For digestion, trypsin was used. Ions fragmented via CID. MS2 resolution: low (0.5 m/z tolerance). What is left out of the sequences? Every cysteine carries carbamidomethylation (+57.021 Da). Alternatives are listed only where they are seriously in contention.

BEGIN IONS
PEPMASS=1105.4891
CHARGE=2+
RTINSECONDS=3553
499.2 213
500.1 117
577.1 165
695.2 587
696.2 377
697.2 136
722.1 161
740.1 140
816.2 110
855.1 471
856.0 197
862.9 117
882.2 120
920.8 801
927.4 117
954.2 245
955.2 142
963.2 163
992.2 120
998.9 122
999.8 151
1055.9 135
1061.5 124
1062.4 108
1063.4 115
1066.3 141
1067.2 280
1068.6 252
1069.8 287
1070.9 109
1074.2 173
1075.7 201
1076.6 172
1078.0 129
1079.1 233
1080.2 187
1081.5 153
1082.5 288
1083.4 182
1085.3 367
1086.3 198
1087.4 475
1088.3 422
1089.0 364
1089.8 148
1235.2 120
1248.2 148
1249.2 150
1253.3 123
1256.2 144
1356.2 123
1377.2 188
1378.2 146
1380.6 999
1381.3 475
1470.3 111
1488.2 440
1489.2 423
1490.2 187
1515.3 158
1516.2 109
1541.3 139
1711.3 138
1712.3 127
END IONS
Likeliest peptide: VNAQADAYEYMVDYSQTNK, probability 99%
Theoretical neutral mass: 2208.9634 Da | Cleavages seen: 10 of 18 | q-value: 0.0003 | Precursor neutral mass: 2208.964 Da
Fragment matches:
577.1  y5
740.1  y6
855.1  y7
954.2  y8
1085.3  y9
1248.2  y10
1377.2  y11
963.2  y16++
998.9  y17++
1055.9  y18++
1256.2  b11
1470.3  b13
722.1  y6-H2O
1067.2  y9-H2O
816.2  b8-NH3
856.0  y7 iso1
955.2  y8 iso1
1086.3  y9 iso1
1378.2  y11 iso1